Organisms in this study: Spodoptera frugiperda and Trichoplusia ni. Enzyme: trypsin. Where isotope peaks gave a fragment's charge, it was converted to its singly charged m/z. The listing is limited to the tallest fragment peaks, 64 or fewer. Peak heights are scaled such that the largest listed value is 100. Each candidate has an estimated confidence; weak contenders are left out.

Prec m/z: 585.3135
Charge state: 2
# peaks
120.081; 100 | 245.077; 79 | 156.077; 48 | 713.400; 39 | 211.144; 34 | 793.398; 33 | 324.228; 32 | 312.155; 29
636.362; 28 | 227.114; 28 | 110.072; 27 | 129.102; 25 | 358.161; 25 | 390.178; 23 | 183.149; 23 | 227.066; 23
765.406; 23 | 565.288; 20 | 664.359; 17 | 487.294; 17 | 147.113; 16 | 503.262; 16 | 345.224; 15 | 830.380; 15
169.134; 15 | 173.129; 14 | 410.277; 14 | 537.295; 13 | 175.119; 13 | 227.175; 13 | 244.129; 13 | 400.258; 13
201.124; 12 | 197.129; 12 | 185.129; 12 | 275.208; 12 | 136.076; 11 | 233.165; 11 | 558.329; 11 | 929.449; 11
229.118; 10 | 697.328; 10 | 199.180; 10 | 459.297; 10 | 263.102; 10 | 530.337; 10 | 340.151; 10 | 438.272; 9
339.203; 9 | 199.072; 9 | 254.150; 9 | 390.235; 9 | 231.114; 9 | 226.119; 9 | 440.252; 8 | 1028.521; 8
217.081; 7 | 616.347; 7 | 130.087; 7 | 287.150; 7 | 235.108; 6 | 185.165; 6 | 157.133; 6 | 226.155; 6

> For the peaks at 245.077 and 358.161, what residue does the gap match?
The match is leucine or isoleucine (L/I): gap 113.084, residue mass 113.084.

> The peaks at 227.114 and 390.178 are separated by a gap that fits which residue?
Measured gap 163.064 versus residue mass 163.063: a match to tyrosine (Y).

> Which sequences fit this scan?
1. EDIVPLLYAH (0.99)

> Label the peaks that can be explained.
156.077: y1
227.114: y2
390.178: y3
503.262: y4
616.347: y5
713.400: y6
245.077: b2
358.161: b3
227.066: b2-H2O
340.151: b3-H2O
217.081: a2
324.228: internal PLL
487.294: internal PLLY
558.329: internal PLLYA
110.072: Imm-H
136.076: Imm-Y

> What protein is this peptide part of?
Midasin (LOC118265815, A0A9R0DP61, Spodoptera frugiperda), residues 2638 to 2647 (not unique: other genes encoding it, 1).